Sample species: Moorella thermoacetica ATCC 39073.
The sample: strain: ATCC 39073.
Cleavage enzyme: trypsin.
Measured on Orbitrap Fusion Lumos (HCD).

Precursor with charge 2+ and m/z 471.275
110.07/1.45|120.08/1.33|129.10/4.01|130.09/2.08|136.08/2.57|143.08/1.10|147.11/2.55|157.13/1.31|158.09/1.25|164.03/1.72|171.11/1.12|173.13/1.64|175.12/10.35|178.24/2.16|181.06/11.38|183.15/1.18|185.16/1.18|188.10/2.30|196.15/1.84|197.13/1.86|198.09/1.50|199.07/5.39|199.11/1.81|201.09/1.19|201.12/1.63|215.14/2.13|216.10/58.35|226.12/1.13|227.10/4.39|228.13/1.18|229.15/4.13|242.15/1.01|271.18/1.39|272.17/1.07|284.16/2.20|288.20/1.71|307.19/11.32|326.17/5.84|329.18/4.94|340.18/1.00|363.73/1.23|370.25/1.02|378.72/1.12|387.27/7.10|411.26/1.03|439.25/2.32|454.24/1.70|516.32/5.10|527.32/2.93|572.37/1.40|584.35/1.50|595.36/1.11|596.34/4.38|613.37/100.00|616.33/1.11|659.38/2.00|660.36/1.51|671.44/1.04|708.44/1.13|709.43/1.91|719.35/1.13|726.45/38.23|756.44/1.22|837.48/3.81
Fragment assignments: y1 = 175.12, y2 = 288.20, y3 = 387.27, y4 = 516.32, y5 = 613.37, y5++ = 307.19, y6 = 726.45, y6++ = 363.73, b2 = 216.10, b3 = 329.18, y1-NH3 = 158.09, y2-NH3 = 271.18, y3-NH3 = 370.25, y5-H2O = 595.36, y5-NH3 = 596.34, y6-H2O = 708.44, y6-NH3 = 709.43, y7-NH3 = 837.48, b2-H2O = 198.09, b2-NH3 = 199.07, a2 = 188.10, internal PE-CO = 199.11, internal PE = 227.10, internal QL = 242.15, internal PEV = 326.17, internal LPE = 340.18, internal LPEV = 439.25
Likeliest peptide: SQLPEVIR (99%)
PTMs: none
Elemental formula: C41H72N12O13
Theoretical neutral mass: 940.5342 Da
Backbone bonds with an ion: 6 of 7
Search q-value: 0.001
Observed mass: 940.535 Da
Residues the ladder does not order: S1-Q2